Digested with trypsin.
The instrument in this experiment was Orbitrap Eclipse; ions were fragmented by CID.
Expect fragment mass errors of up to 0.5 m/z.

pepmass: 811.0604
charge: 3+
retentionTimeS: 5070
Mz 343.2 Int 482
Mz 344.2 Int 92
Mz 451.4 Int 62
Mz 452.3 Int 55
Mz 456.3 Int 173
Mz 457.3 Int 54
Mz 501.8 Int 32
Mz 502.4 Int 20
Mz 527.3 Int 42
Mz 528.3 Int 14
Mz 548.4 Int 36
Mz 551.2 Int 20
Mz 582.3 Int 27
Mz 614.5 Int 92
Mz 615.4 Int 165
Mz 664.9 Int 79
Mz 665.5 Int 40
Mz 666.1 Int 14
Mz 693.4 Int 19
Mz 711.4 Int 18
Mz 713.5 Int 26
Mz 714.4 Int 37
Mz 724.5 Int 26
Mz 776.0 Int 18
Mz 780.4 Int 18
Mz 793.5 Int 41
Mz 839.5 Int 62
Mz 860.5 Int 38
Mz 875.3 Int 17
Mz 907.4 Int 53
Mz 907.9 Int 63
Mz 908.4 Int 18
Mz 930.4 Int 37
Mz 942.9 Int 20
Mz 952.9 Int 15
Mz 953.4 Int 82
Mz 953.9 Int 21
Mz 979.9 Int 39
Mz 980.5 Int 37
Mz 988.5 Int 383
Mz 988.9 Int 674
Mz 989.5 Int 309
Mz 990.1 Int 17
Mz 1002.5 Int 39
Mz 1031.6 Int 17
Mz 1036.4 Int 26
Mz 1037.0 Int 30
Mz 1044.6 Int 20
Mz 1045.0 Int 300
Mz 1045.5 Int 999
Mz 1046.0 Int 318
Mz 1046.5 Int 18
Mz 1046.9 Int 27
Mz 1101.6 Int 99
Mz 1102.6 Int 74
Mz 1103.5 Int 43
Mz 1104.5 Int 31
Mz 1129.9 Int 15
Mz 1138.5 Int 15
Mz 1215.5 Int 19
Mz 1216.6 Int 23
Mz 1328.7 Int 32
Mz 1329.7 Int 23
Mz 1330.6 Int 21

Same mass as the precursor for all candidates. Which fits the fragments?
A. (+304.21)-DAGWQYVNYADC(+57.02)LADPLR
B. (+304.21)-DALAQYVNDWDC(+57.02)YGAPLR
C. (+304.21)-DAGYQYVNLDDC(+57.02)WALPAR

Answer C: (+304.21)-DAGYQYVNLDDC(+57.02)WALPAR. Series b and y, matched ions: 3 for A, 1 for B and 18 for C.

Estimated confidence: 99%
Assignments: 988.9 = b14^2, 343.2 = y3, 988.5 = y8, 1045.0 = b15^2, 456.3 = y4, 1101.6 = b7, 664.9 = b9^2, 1102.6 = b7 M+1, 839.5 = b5, 457.3 = y4 M+1, 527.3 = y5, 1002.5 = b6, 548.4 = b3, 1328.7 = b9, 1329.7 = b9 M+1, 1216.6 = y10, 711.4 = b4, 528.3 = y5 M+1